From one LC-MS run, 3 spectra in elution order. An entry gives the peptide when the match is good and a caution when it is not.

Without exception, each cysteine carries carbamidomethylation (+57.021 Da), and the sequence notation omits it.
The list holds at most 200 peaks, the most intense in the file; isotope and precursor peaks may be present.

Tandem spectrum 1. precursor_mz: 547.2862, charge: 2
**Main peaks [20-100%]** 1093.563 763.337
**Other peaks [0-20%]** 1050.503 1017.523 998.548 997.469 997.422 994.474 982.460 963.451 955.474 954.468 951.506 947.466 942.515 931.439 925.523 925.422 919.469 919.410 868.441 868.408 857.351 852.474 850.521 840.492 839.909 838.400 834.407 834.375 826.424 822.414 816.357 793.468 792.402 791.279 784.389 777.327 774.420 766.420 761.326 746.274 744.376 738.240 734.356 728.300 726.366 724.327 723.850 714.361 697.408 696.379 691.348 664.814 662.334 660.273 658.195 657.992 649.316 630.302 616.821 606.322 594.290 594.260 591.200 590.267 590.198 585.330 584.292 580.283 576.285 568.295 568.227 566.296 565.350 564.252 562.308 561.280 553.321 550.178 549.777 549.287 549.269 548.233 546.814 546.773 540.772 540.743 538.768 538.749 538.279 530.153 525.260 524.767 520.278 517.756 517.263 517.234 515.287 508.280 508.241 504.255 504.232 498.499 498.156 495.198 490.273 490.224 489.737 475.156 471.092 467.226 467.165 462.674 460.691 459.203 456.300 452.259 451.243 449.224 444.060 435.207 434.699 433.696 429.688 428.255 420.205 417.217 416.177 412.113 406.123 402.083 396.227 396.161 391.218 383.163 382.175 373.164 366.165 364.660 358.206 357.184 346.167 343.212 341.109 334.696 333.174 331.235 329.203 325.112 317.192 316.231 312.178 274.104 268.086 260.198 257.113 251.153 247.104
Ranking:
#1 REAFGSDALK | 0.40
Identified fragments:
y2+	260.198
y3+	331.235
b3+	357.184
b4+	504.255
b5+	561.280
b7+	763.337
b7++	382.175
b8+	834.375
b9+	947.466
y4-H2O+	428.255
y5-H2O+	515.287
b6-H2O+	630.302
b7-H2O++	373.164
b8-H2O+	816.357
a9+	919.469
prec-H2O++	538.279
prec-NH3++	538.768
prec+	1093.563
SDA internal	274.104

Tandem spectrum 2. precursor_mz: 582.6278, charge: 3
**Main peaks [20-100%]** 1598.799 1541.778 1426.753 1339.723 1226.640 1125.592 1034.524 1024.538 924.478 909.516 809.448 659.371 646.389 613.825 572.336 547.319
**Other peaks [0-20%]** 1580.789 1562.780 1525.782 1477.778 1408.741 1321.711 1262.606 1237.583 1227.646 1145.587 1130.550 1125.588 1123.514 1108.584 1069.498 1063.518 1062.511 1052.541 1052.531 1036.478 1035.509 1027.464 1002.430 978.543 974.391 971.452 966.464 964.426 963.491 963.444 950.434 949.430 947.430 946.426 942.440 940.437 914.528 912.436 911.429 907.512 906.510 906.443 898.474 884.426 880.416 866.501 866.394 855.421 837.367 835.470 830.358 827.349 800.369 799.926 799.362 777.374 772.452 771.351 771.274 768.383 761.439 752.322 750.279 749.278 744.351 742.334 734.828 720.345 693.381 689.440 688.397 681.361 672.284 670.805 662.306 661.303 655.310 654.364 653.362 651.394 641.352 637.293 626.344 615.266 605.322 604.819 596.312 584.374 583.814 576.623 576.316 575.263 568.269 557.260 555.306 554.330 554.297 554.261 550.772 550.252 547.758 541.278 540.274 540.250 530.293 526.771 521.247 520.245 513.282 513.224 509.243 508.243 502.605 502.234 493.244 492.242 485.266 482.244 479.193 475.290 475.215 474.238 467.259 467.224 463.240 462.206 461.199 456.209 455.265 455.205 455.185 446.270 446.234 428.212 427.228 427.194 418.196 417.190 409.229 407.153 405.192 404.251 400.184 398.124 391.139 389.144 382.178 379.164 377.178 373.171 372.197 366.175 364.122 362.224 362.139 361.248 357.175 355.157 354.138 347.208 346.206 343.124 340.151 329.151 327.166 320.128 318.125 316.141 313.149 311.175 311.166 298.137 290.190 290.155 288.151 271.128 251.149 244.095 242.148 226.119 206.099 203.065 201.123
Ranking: none found
Several fragments fit a peptide of similar m/z: IQDYVTGLTR, 2+, precursor 583.31. Ions: b2+ 242.148, b3+ 357.175, y4+ 446.270, y5+ 547.319, y6+ 646.389, b7+ 777.374, y7+ 809.448, y8+ 924.478, y9+ 1052.541

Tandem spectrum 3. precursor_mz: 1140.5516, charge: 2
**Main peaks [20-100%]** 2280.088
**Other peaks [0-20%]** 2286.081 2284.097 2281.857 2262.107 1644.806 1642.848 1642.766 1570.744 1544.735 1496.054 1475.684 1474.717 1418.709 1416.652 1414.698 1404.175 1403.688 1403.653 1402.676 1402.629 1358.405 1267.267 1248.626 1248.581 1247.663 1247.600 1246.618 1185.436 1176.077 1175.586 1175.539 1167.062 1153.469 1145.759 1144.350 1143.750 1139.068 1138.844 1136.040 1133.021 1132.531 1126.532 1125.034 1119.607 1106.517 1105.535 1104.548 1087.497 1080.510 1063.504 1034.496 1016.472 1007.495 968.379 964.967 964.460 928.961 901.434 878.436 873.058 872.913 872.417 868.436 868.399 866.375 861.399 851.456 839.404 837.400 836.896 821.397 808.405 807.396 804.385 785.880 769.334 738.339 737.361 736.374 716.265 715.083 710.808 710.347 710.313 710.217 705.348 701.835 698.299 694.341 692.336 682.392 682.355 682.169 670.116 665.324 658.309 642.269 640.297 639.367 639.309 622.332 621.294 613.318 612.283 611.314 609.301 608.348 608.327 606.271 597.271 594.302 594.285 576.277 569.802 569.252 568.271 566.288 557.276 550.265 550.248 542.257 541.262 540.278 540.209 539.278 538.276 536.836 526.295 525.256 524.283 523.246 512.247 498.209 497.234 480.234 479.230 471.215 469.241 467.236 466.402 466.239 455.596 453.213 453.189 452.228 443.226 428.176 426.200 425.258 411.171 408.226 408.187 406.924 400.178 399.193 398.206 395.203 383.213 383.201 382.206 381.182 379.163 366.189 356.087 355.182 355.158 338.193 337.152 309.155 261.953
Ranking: not identified

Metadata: Sample source (organism): Caulobacter vibrioides NA1000. Sample details: strain: NA1000; material: whole cells. Digest: trypsin. The instrument was timsTOF Pro.